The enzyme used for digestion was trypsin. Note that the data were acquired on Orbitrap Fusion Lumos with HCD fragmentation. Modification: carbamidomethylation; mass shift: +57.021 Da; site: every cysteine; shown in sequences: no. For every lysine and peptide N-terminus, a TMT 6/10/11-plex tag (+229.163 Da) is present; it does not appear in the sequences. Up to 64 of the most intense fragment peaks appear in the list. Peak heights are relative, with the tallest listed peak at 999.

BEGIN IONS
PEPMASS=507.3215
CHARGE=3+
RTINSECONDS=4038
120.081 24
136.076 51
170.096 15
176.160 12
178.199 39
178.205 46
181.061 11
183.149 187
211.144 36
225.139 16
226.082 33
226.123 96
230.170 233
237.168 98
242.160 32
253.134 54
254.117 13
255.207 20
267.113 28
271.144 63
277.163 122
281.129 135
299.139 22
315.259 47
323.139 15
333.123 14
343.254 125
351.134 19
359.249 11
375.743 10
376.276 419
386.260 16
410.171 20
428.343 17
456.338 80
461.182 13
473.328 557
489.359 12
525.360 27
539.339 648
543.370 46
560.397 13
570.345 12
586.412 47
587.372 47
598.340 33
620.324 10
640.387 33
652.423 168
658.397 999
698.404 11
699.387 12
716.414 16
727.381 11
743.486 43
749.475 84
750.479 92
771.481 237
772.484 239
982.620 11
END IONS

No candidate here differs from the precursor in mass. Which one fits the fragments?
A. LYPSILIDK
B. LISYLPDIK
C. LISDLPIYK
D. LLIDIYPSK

LISDLPIYK, candidate C. Per candidate, the matched b and y ions number 2 for A, 5 for B, 9 for C and 3 for D.

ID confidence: good
Could also be: LISDLPLYK (speculative)
Fragment matches (first sequence): 136.08 Y immonium | 183.15 LP-CO internal | 211.14 LP internal | 230.17 whole tag | 315.26 a1 | 343.25 b1 | 359.25 y1-NH3 | 376.28 y1 | 428.34 a2 | 456.34 b2 | 525.36 b3-H2O | 539.34 y2 | 543.37 b3 | 640.39 b4-H2O | 652.42 y3 | 658.40 b4 | 743.49 a5 | 749.48 y4 | 771.48 b5 | 772.48 b5 iso1